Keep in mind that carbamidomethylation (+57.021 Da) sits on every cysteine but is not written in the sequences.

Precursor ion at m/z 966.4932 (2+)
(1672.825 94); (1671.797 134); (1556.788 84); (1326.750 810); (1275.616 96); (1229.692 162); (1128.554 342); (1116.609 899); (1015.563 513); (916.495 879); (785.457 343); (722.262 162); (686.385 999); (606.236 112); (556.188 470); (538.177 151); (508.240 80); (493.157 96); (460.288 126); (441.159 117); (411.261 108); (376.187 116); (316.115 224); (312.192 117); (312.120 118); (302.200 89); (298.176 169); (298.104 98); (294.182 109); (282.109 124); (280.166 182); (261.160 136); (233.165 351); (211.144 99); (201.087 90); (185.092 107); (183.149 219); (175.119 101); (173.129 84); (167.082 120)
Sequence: LFDS(fo)DPITVMVPEVVSR - 0.90
Formula: C86H138N20O28S
Monoisotopic mass: 1930.9710 Da
Bonds covered: 11 of 16
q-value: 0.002
Measured neutral mass: 1930.972 Da
Labelled peaks:
(1672.825 94) <none>; (1671.797 134) <none>; (1556.788 84) <y14>; (1326.750 810) <y12>; (1275.616 96) <none>; (1229.692 162) <y11>; (1128.554 342) <none>; (1116.609 899) <y10>; (1015.563 513) <y9>; (916.495 879) <y8>; (785.457 343) <y7>; (722.262 162) <none>; (686.385 999) <y6>; (606.236 112) <b5>; (556.188 470) <none>; (538.177 151) <none>; (508.240 80) <none>; (493.157 96) <int FDS(fo)D>; (460.288 126) <y4>; (441.159 117) <none>; (411.261 108) <int PITV>; (376.187 116) <b3>; (316.115 224) <none>; (312.192 117) <int PIT>; (312.120 118) <none>; (302.200 89) <none>; (298.176 169) <none>; (298.104 98) <none>; (294.182 109) <int PIT-H2O>; (282.109 124) <none>; (280.166 182) <none>; (261.160 136) <b2>; (233.165 351) <a2>; (211.144 99) <int PI>; (201.087 90) <none>; (185.092 107) <none>; (183.149 219) <int PI-CO>; (175.119 101) <y1>; (173.129 84) <none>; (167.082 120) <none>

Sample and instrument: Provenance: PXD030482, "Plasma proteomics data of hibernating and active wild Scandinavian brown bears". The sample was sourced from Ursus arctos arctos. Recorded for this sample: material: blood plasma (EDTA); extract: 50K MWCO filter permeate. For digestion, trypsin was used. Instrument: Q Exactive HF, HCD.